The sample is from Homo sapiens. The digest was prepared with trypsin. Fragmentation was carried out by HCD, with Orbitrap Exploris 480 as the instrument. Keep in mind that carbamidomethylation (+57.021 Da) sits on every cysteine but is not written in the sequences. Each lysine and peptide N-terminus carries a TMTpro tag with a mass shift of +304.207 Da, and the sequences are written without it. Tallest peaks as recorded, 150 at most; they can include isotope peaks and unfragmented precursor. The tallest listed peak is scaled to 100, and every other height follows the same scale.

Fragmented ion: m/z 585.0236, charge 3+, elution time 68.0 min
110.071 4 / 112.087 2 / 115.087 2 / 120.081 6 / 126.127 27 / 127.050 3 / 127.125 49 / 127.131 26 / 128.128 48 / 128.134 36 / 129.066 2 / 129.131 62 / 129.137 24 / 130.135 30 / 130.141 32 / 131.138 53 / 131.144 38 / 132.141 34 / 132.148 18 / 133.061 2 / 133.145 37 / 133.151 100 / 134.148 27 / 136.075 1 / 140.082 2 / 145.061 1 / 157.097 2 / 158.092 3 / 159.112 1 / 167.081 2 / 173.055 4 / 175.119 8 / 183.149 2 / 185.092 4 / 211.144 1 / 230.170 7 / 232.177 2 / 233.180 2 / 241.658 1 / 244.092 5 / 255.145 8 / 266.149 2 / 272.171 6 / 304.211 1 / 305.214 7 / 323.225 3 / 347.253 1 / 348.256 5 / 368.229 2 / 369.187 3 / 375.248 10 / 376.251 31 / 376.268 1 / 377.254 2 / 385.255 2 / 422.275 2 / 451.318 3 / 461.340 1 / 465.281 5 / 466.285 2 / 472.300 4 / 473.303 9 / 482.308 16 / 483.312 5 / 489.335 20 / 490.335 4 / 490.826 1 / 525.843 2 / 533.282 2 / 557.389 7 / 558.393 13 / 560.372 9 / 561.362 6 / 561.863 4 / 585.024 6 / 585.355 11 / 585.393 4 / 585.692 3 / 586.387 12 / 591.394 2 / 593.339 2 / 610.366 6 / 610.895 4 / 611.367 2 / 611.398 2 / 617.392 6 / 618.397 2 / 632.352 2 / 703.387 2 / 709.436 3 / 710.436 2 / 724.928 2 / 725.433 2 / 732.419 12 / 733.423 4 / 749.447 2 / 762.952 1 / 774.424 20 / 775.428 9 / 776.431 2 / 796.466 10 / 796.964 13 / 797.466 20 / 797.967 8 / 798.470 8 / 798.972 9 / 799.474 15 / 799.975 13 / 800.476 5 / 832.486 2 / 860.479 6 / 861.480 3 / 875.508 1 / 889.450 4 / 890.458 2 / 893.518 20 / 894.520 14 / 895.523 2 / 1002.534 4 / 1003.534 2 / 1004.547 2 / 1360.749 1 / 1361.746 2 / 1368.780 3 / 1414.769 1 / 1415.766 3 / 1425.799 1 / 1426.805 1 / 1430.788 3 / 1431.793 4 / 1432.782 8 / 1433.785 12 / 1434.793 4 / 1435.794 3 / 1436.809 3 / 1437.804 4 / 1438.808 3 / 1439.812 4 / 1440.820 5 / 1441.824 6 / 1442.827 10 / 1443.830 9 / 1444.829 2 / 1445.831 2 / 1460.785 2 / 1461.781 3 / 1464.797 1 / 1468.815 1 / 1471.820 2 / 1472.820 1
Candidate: none found
Neutral mass: 1752.049 Da